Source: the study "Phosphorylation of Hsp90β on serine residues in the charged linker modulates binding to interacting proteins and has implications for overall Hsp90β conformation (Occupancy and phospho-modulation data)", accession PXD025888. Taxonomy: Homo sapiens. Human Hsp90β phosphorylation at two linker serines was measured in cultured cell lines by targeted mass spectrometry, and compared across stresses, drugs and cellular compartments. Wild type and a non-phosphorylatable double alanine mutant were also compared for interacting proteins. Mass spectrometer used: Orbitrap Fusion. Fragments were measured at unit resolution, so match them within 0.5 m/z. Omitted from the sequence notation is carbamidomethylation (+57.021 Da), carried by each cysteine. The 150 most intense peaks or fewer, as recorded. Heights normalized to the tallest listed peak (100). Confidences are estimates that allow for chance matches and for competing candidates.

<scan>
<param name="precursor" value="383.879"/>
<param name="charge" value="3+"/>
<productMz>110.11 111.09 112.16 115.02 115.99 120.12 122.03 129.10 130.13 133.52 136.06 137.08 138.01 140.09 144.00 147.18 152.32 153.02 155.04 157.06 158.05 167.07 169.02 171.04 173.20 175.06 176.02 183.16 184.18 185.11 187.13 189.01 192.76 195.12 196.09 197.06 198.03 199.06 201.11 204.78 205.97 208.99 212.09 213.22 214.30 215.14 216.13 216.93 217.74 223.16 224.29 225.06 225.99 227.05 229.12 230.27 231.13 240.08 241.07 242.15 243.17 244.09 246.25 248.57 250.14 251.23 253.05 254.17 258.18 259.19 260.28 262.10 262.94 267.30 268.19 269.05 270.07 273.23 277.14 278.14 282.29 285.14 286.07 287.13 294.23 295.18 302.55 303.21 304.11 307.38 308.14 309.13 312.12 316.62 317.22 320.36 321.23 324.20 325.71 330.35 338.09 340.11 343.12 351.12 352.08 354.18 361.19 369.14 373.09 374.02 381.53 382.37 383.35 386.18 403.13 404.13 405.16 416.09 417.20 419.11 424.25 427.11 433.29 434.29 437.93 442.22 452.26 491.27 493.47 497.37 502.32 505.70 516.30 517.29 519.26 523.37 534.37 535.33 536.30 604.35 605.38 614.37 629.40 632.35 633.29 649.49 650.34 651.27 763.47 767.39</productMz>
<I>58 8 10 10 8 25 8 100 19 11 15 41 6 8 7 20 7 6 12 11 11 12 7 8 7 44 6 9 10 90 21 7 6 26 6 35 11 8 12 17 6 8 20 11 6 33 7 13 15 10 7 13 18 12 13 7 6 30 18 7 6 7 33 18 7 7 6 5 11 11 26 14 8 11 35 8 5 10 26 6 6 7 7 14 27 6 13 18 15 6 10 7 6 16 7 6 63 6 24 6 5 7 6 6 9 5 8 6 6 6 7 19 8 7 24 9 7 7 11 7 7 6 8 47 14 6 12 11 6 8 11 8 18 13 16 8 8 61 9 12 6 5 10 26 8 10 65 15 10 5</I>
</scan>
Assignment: EQELDTLK(+8)R(+10) 99%
Modified residues: a heavy SILAC label on K8 and a heavy SILAC label on R9
Monoisotopic mass: 1148.6156 Da
Matched intensity: 23%
Bond coverage: 7 of 8
From protein: DNA topoisomerase 2-alpha (TOP2A, P11388)
Residues: 1152-1160
Protein's organism: Homo sapiens
Fragment annotation: 167.07 y1-H2O, 185.11 y1, 240.08 b2-H2O, 258.18 b2, 268.19 y4(2+), 303.21 y2-H2O, 308.14 b5(2+), 321.23 y2, 325.71 y5(2+), 369.14 b3-H2O, 434.29 y3, 535.33 y4, 536.30 y4+i, 650.34 y5, 651.27 y5+i, 763.47 y6